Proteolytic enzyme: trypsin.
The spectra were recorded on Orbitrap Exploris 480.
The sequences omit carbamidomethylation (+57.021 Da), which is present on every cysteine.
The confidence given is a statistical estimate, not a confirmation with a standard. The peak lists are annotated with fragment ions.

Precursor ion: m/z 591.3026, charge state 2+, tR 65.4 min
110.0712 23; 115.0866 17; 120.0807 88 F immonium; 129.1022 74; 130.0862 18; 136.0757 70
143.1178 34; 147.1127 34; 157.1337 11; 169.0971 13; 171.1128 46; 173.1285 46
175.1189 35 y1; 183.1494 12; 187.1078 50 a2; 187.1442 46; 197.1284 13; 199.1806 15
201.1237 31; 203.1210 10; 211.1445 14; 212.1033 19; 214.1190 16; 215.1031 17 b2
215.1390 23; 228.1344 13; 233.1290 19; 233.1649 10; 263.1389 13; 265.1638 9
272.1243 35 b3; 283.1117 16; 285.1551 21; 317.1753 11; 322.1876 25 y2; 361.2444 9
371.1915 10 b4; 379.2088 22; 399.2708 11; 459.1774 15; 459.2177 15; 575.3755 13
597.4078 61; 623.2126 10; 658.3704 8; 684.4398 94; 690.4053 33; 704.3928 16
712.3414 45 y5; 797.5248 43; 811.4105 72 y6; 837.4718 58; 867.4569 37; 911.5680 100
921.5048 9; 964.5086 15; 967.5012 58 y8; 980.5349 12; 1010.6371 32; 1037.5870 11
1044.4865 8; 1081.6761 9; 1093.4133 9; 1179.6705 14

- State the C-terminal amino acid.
  The residue is arginine (R).

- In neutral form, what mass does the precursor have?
  From (m/z − 1.00728) × 2 we get 1180.591 Da.

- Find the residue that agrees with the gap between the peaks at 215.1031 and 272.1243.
  The spacing comes out at 57.0212. That corresponds to glycine (G), residue mass 57.0215.

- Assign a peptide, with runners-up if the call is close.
  DVGVVFQDFR, 99%

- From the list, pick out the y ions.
  y1, y2, y5, y6 and y8.

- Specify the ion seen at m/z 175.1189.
  m/z: 175.1189 | Ion: y1 | Description: the last residue (R), charge 1+

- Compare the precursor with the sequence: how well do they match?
  Calculated m/z 591.3011 implies an error of +2.5 ppm.

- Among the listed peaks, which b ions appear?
  b2, b3 and b4.